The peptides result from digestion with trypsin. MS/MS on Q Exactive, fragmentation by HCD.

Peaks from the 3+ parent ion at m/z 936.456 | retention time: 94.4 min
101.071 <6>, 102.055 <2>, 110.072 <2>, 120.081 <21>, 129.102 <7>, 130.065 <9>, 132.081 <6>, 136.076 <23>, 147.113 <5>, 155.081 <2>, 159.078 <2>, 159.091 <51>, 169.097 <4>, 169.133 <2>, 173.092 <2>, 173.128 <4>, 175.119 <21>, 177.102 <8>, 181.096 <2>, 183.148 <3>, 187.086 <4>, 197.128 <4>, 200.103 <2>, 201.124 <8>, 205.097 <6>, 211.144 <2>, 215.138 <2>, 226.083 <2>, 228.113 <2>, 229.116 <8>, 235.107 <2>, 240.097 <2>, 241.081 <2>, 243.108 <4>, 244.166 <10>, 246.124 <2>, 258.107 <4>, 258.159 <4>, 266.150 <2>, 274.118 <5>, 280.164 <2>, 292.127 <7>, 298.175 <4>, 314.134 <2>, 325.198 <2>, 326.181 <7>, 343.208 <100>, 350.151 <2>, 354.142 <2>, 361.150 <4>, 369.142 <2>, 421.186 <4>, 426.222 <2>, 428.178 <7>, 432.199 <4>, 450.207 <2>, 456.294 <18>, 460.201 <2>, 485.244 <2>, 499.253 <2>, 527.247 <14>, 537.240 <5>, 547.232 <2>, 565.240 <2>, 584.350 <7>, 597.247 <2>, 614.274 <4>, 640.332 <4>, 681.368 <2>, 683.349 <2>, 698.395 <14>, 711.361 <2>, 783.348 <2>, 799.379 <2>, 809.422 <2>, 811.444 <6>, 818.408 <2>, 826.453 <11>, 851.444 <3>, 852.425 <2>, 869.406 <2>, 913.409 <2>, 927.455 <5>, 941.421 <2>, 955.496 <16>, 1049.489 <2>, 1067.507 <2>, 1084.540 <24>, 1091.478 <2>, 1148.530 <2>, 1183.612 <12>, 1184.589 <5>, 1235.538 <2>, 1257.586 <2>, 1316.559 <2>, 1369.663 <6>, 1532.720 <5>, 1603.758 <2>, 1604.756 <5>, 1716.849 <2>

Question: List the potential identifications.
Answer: GFSWSPTDNVIAYWVEEQNQIPAR
Posterior probability: 99%

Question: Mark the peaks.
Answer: {"Imm-Q": 101.071, "Imm-E": 102.055, "Imm-F": 120.081, "Imm-Y": 136.076, "Imm-W": 159.091, "int(PA)": 169.097, "y1": 175.119, "a2": 177.102, "int(IP-CO)": 183.148, "b2-H2O": 187.086, "int(VE-CO)": 201.124, "b2": 205.097, "int(IP)": 211.144, "int(VE)": 229.116, "int(FS)": 235.107, "int(EQ-H2O)": 240.097, "int(QN)": 243.108, "int(EQ)": 258.107, "b3-H2O": 274.118, "b3": 292.127, "int(PTD)": 314.134, "y3-H2O": 325.198, "y3-NH3": 326.181, "y3": 343.208, "int(YW)": 350.151, "int(SWS)": 361.150, "int(FSW)": 421.186, "int(PTDN)": 428.178, "y4": 456.294, "b4-H2O": 460.201, "int(PTDNV)": 527.247, "b5-H2O": 547.232, "b5": 565.240, "y5": 584.350, "int(PTDNVI)": 640.332, "y6-NH3": 681.368, "y6": 698.395, "y7-NH3": 809.422, "y7": 826.453, "y8": 955.496, "y9-NH3": 1067.507, "y9": 1084.540, "b10": 1091.478, "y10": 1183.612, "b12-H2O": 1257.586, "y14": 1716.849}

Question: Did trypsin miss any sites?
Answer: The peptide contains none.

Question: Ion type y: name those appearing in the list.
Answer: y1, y3, y4, y5, y6, y7, y8, y9, y10 and y14.

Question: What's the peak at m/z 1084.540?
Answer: m/z 1084.540 is identified as y9, representing the last 9 residues (EEQNQIPAR), charge 1+.

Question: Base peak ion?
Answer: m/z: 343.208 | Ion: y3 | Description: the last 3 residues (PAR), charge 1+